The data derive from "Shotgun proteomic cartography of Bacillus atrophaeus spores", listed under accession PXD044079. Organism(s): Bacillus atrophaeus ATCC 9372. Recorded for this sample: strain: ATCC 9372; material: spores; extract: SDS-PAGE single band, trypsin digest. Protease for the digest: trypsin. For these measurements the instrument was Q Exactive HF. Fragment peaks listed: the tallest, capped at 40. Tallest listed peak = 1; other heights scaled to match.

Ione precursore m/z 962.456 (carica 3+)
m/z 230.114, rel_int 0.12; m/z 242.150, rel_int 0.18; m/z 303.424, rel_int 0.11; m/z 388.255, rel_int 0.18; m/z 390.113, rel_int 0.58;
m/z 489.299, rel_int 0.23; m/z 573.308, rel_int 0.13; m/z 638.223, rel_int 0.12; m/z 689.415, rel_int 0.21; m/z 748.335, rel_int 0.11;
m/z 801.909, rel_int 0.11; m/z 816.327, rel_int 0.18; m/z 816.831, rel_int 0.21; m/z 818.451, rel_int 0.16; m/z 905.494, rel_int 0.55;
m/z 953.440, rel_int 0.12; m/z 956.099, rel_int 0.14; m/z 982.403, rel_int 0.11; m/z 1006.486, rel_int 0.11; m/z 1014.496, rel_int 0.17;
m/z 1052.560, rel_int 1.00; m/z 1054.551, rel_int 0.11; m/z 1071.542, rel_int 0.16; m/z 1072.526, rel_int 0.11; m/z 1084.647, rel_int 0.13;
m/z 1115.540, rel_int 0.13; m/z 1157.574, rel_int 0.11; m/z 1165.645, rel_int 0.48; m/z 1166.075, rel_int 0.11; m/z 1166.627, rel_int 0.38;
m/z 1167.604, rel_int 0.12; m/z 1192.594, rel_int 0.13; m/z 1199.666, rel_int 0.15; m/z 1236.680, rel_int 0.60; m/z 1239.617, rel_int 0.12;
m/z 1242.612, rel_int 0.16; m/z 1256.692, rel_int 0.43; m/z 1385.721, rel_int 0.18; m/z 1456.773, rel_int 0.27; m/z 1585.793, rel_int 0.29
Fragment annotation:
y4	388.255
y5	489.299
y7	689.415
y8	818.451
y9	905.494
y10	1052.560
y11	1165.645
y12	1236.680
y21^2	1115.540
y22^2	1166.075
y23^2	1239.617
y22-NH3^2	1157.574
b3-H2O	390.113
b5-H2O	638.223
b14-H2O^2	816.327
b14-NH3^2	816.831
b17-NH3^2	982.403
TGA internal	230.114
GAI internal	242.150
Leading candidate: EMM(ox)FTSNQGHDQNIAIFSESLTGAIK
Reliability: moderate
Next best: EM(ox)MFTSNQGHDQNIAIFSESLTGAIK, very low
Protein: DUF4097 domain-containing protein (BATR1942_15440, A0ABM5M1I2) | Location: 333-358 | Taxon: Bacillus atrophaeus